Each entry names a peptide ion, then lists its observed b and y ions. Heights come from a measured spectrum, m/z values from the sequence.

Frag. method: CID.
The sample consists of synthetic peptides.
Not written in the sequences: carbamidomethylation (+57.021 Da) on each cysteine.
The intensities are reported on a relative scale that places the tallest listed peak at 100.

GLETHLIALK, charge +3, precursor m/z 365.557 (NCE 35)
171.1128 12 b2
331.2340 2 y3
347.7342 1 y6++
398.2580 12 y7++
444.3181 2 y4
462.7793 100 y8++

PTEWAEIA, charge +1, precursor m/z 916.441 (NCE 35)
328.1503 2 b3
514.2296 7 b4
585.2667 10 b5
589.2980 2 y5
714.3093 54 b6
827.3934 100 b7

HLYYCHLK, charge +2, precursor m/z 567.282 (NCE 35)
251.1503 40 b2
260.1969 2 y2
397.2558 3 y3
414.2136 7 b3
437.6869 20 b6++
494.2289 15 b7++
498.7522 8 y7++
557.2864 6 y4
720.3497 17 y5
737.3076 7 b5
874.3665 10 b6
883.4131 100 y6
987.4506 9 b7
996.4971 19 y7

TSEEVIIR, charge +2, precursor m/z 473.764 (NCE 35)
175.1190 31 y1
189.0870 30 b2
250.6814 2 y4++
288.2030 41 y2
315.2027 2 y5++
318.1296 7 b3
379.7240 16 y6++
401.2871 59 y3
423.2400 15 y7++
447.1722 22 b4
500.3555 40 y4
546.2406 26 b5
629.3981 49 y5
659.3246 15 b6
758.4407 100 y6
772.4087 13 b7
845.4727 7 y7

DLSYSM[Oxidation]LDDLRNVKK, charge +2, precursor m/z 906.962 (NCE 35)
275.2078 4 y2
316.1503 3 b3
374.2762 3 y3
479.2137 3 b4
488.3191 7 y4
566.2457 4 b5
624.3425 4 y10++
644.4202 12 y5
663.3057 4 b11++
667.8585 6 y11++
713.2811 13 b6
720.3272 6 b12++
749.3901 14 y12++
757.5043 81 y6
769.8614 19 b13++
792.9061 30 y13++
826.3651 12 b7
833.9089 16 b14++
849.4482 100 y14++
872.5312 66 y7
941.3921 15 b8
987.5582 14 y8
1056.4191 16 b9
1100.6422 8 y9
1169.5031 2 b10
1247.6776 5 y10
1325.6042 10 b11
1334.7097 8 y11
1439.6471 7 b12
1497.7729 2 y12
1538.7156 40 b13
1584.8051 1 y13
1666.8105 11 b14

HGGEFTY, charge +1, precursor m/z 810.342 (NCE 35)
252.1091 3 b3
283.1288 4 y2
381.1517 33 b4
430.1973 5 y3
528.2201 70 b5
616.2613 4 y5
629.2678 100 b6
673.2828 7 y6

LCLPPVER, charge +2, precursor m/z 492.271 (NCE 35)
274.1220 40 b2
299.1714 1 y5++
355.7134 1 y6++
387.2061 44 b3
435.7287 7 y7++
484.2588 3 b4
500.2827 3 y4
597.3355 100 y5
710.4196 60 y6

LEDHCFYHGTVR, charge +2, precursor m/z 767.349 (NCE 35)
274.1874 2 y2
375.2350 2 y3
432.2565 18 y4
495.2198 7 b4
520.2426 10 y8++
569.3154 30 y5
580.2349 6 b9++
588.7720 100 y9++
646.2855 49 y10++
655.2504 11 b5
710.8068 9 y11++
732.3787 32 y6
802.3188 11 b6
879.4471 39 y7
965.3822 17 b7
1039.4778 44 y8
1102.4410 17 b8
1159.4625 3 b9
1176.5367 4 y9
1260.5103 3 b10
1291.5637 3 y10
1359.5786 6 b11

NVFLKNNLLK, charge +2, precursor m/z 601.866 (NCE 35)
214.1186 8 b2
260.1969 6 y2
361.1870 28 b3
365.2345 2 y6++
373.2809 2 y3
472.2716 3 b8++
474.2711 5 b4
487.3239 4 y4
495.3108 100 y8++
544.8450 13 y9++
716.4090 1 b6
729.4617 36 y6
830.4519 3 b7
842.5458 34 y7
943.5359 11 b8
989.6143 54 y8
1056.6200 12 b9

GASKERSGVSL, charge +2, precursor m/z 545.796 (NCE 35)
216.0979 20 b3
219.1339 33 y2
318.2024 2 y3
344.1928 8 b4
358.6879 4 b7++
387.1987 6 b8++
436.7329 71 b9++
438.2509 24 y8++
462.2558 18 y5
473.2354 22 b5
480.2489 100 b10++
481.7669 73 y9++
517.2855 25 y10++
618.3569 33 y6
629.3365 18 b6
716.3686 8 b7
747.3995 80 y7
773.3900 8 b8
872.4584 51 b9
875.4945 16 y8
959.4905 6 b10
962.5266 10 y9

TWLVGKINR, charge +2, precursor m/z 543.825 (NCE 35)
175.1190 20 y1
265.6741 3 y4++
288.1343 85 b2
289.1619 15 y2
294.1848 3 y5++
343.2052 5 b6++
399.7473 4 b7++
400.2610 42 y7++
401.2183 57 b3
402.2459 29 y3
456.7687 2 b8++
493.3007 20 y8++
500.2867 26 b4
530.3409 18 y4
557.3082 3 b5
587.3624 100 y5
685.4032 4 b6
686.4308 80 y6
798.4872 11 b7
799.5148 80 y7
912.5302 19 b8